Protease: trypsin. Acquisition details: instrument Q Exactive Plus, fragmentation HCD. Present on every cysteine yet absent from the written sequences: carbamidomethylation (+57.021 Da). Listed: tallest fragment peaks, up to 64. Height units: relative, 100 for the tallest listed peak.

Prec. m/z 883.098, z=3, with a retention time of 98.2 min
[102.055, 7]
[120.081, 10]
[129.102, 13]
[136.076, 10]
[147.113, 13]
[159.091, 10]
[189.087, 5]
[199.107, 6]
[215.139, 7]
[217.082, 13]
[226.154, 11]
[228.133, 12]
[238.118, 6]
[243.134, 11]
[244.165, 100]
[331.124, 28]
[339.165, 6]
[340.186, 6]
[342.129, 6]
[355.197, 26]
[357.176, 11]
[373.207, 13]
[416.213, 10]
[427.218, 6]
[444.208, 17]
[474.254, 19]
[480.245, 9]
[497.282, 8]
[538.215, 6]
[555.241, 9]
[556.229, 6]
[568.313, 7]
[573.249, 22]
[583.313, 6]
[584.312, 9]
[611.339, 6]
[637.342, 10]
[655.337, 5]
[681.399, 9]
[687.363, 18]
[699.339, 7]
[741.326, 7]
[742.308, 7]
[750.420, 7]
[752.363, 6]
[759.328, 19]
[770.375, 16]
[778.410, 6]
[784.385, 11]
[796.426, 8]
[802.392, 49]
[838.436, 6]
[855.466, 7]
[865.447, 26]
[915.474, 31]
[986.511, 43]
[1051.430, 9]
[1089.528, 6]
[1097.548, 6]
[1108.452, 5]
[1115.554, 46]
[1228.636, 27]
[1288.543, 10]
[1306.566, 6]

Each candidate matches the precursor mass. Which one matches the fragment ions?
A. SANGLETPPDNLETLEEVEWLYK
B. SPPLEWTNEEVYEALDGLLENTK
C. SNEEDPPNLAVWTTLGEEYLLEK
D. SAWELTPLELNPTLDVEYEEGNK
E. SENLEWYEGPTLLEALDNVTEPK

It is E, SENLEWYEGPTLLEALDNVTEPK. How many b and y ions match? 3 for A, 1 for B, 2 for C, 1 for D and 18 for E.

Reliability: 99%
Identified fragments: y1 (147.11), y2 (244.17), y3 (373.21), y4 (474.25), y6 (687.36), y7 (802.39), y8 (915.47), y9 (986.51), y10 (1115.55), y11 (1228.64), b2 (217.08), b3 (331.12), b4 (444.21), b5 (573.25), b6 (759.33), b8 (1051.43), b9 (1108.45), b11 (1306.57), y1-H2O (129.10), y2-H2O (226.15), y3-H2O (355.20), y7-H2O (784.39), y10-H2O (1097.55), b5-H2O (555.24), b5-NH3 (556.23), b6-NH3 (742.31), b11-H2O (1288.54), a2 (189.09), a4 (416.21), PT internal (199.11), TL internal (215.14), NL internal (228.13), LE internal (243.13), ENL-H2O internal (339.17), ENL internal (357.18), VTEP internal (427.22), imm E (102.06), imm Y (136.08), imm W (159.09)